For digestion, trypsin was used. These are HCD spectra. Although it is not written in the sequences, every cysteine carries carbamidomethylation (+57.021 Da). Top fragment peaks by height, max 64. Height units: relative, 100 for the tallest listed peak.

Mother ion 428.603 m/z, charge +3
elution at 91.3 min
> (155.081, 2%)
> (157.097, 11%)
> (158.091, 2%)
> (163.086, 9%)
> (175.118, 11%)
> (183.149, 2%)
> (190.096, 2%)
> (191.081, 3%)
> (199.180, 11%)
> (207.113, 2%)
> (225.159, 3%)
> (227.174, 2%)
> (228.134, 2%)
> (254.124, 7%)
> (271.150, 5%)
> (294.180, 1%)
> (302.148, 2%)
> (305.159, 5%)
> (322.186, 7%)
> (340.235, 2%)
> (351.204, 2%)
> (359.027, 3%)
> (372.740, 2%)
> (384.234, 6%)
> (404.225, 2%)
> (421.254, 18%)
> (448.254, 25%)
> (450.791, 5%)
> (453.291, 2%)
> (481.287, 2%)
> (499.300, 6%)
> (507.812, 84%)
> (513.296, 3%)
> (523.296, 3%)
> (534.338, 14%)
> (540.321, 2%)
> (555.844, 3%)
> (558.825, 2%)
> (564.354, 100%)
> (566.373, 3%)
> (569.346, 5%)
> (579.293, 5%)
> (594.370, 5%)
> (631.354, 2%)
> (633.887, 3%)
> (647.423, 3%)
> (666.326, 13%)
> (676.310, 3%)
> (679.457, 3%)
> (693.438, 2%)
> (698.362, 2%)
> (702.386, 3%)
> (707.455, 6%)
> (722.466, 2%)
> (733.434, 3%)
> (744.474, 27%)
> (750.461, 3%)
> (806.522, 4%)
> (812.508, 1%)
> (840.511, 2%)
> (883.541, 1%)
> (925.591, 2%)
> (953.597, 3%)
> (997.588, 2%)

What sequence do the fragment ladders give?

Precursor at m/z 428.603 and 3+, hence neutral mass 1282.787 Da.

y series, reading in from the C-terminus, initial value water plus a proton (19.018):
y1 175.118: +156.100 = R
y2 322.186: +147.068 = F
y3 421.254: +99.068 = V
y4 534.338: +113.084 = L/I
y5 647.423: +113.085 = L/I
y6 744.474: +97.051 = P
The gap from the last y ion to the whole peptide (MH+) is 539.32, which corresponds to residues left unassigned

b ladder as read from the N-terminus, with a proton (1.007) as the base:
b? 157.097: +156.090 = a gap that may be R, or G + V (this step gives no order)
b? 540.321: +383.224 = residues left unassigned
b? 750.461: +210.140 = a gap that may be L/I + P (this step gives no order)

Combined: <gap 156.090><gap 383.224>PLLVFR. These steps give only the mass of each gap. Each L may be isoleucine.

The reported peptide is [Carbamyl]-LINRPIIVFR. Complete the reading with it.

156.090: [Carbamyl]-L, 156.090 by calculation
383.224: INR, 383.228 by calculation
Total: 1282.787 Da calculated, 1282.787 Da from the precursor.

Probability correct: 99%
Assignments:
y1+	175.118
y2+	322.186
y3+	421.254
y4+	534.338
y5+	647.423
y6+	744.474
y6++	372.740
y7++	450.791
y8++	507.812
y9++	564.354
b1+	157.097
b4+	540.321
b6+	750.461
y1-NH3+	158.091
y2-NH3+	305.159
y3-NH3+	404.225
y7-NH3+	883.541
y8-NH3+	997.588
y8-NH3++	499.300
y9-NH3++	555.844
b4-NH3+	523.296
b6-NH3+	733.434
a6+	722.466
internal II-CO	199.180
internal II	227.174
internal IN	228.134
internal NR	271.150
internal INR	384.234
internal INRP	481.287